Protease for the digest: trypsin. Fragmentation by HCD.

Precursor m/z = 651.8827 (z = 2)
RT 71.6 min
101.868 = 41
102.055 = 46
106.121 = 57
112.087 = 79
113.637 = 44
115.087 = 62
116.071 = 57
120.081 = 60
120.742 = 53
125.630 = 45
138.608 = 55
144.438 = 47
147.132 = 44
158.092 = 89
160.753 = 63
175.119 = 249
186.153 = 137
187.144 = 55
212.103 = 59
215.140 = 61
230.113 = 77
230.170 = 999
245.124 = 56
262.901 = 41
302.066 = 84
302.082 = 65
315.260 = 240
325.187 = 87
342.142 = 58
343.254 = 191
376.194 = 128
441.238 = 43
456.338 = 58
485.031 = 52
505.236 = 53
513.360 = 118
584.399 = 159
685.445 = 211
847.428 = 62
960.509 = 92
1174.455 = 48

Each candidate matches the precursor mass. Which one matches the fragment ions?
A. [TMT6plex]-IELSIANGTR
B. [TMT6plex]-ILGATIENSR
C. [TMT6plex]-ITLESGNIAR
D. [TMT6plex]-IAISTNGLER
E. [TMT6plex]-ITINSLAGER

B, i.e. [TMT6plex]-ILGATIENSR. In terms of matched b and y ions, the counts are 3 for A, 10 for B, 3 for C, 3 for D and 3 for E.

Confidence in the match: 99%
Peak assignments: y(1) (175.119) | y(3) (376.194) | y(4) (505.236) | y(8) (847.428) | y(9) (960.509) | b(1) (343.254) | b(2) (456.338) | b(3) (513.360) | b(4) (584.399) | b(5) (685.445) | y(1)-NH3 (158.092) | y(2)-NH3 (245.124) | a(1) (315.260) | internal GAT-H2O (212.103) | internal GAT (230.113) | E immonium (102.055) | R-NH3 immonium (112.087) | whole tag (230.170)